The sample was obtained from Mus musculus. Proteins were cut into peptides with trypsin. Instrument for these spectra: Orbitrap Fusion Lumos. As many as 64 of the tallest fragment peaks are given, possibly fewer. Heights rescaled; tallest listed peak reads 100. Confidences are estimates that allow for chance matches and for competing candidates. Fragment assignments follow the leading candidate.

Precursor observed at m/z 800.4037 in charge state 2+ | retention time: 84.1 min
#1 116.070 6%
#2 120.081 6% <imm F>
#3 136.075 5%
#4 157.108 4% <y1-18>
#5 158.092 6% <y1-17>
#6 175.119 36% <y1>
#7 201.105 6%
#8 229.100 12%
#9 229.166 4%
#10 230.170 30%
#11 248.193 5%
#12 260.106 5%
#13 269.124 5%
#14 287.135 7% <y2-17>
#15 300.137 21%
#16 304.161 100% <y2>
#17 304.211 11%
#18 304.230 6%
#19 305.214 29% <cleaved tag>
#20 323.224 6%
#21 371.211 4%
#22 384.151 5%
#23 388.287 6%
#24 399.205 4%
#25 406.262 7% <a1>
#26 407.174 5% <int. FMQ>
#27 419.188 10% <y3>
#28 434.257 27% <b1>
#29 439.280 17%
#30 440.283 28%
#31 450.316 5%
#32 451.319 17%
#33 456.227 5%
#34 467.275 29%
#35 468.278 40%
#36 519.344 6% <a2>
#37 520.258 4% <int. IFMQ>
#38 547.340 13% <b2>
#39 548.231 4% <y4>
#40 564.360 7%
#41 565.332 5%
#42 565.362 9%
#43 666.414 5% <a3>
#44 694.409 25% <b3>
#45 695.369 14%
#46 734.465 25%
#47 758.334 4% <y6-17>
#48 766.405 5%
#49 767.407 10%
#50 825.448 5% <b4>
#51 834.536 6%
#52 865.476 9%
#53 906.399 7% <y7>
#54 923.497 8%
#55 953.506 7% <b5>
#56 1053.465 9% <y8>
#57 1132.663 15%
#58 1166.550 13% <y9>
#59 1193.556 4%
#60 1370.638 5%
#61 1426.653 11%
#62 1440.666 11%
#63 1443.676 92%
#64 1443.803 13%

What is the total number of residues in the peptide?
Peptide length = 10 residues.

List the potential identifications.
- (tmtpro)-EIFMQVEDER, probability 0.99

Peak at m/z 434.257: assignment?
m/z 434.257 is assigned as b1, that is, the first residue (E), charge 1+.